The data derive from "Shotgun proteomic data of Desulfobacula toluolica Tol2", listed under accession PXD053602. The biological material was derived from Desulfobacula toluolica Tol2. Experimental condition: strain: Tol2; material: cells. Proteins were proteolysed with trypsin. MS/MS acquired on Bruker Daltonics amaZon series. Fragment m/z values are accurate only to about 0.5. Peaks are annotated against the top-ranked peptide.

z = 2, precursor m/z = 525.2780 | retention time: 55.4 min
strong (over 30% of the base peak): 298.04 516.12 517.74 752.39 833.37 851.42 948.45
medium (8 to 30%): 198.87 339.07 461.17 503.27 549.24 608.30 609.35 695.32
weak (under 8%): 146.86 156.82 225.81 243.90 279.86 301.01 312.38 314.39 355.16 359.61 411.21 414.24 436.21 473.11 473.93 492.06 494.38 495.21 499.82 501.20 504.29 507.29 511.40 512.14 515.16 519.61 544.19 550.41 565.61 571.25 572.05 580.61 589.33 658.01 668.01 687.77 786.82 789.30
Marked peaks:
y5 461.17
y6 608.30
y7 695.32
y8 752.39
y9 851.42
y10 948.45
b2 198.87
b3 298.04
b4 355.16
b6 589.33
y7-H2O 2+ 339.07
b6-H2O 571.25
p-H2O 2+ 516.12
ID: TPVGSFGGSLK
Chance of being right: 0.99
Modified residues: none; Elemental formula: C47H76N12O15; Calculated monoisotopic mass: 1048.5553 Da; Mass error: -13.2 ppm; Explained intensity: 61%; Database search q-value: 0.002; From protein: ThlA: acetyl-CoA acetyltransferase (thlA, K0NBH4); Location: 12-22; Taxon: Desulfobacula toluolica; Measured neutral mass: 1048.541 Da